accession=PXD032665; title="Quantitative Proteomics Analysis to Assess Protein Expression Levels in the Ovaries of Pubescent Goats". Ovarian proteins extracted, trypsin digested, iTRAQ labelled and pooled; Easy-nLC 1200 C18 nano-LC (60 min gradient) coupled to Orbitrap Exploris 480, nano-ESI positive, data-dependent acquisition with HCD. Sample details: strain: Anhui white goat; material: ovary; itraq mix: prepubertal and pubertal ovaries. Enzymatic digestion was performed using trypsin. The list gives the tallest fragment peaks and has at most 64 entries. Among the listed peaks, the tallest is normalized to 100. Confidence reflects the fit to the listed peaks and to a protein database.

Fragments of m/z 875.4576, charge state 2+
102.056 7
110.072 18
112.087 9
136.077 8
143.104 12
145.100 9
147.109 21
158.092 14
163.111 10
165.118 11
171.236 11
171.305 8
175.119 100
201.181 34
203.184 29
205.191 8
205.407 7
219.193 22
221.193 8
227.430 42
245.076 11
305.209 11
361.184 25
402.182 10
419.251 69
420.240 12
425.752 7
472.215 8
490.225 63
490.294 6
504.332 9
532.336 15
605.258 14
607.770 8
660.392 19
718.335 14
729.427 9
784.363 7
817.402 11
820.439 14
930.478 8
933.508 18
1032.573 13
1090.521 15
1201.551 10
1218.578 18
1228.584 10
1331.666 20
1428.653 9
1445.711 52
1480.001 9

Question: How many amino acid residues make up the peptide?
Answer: Peptide length = 12 residues.

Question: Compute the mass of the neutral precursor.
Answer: The neutral mass is 1748.901 Da, from (m/z − 1.00728) × 2.

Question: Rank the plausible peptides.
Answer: [iTRAQ8plex]-NLQC[Carbamidomethyl]LVIDEADR - almost certain

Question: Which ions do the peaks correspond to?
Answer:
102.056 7 E immonium
110.072 18 n/a
112.087 9 R-NH3 immonium
136.077 8 n/a
143.104 12 n/a
145.100 9 n/a
147.109 21 n/a
158.092 14 y1-NH3
163.111 10 n/a
165.118 11 n/a
171.236 11 n/a
171.305 8 n/a
175.119 100 y1
201.181 34 n/a
203.184 29 n/a
205.191 8 n/a
205.407 7 n/a
219.193 22 n/a
221.193 8 n/a
227.430 42 n/a
245.076 11 int(DE)
305.209 11 n/a
361.184 25 y3
402.182 10 int(LQC[Carbamidomethyl])
419.251 69 b1
420.240 12 n/a
425.752 7 n/a
472.215 8 y4-H2O
490.225 63 y4
490.294 6 n/a
504.332 9 n/a
532.336 15 b2
605.258 14 y5
607.770 8 n/a
660.392 19 b3
718.335 14 y6
729.427 9 n/a
784.363 7 n/a
817.402 11 y7
820.439 14 b4
930.478 8 y8
933.508 18 b5
1032.573 13 b6
1090.521 15 y9
1201.551 10 y10-NH3
1218.578 18 y10
1228.584 10 n/a
1331.666 20 y11
1428.653 9 n/a
1445.711 52 n/a
1480.001 9 n/a

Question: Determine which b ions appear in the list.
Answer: b1, b2, b3, b4, b5 and b6.

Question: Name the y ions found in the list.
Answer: y1, y3, y4, y5, y6, y7, y8, y9, y10 and y11.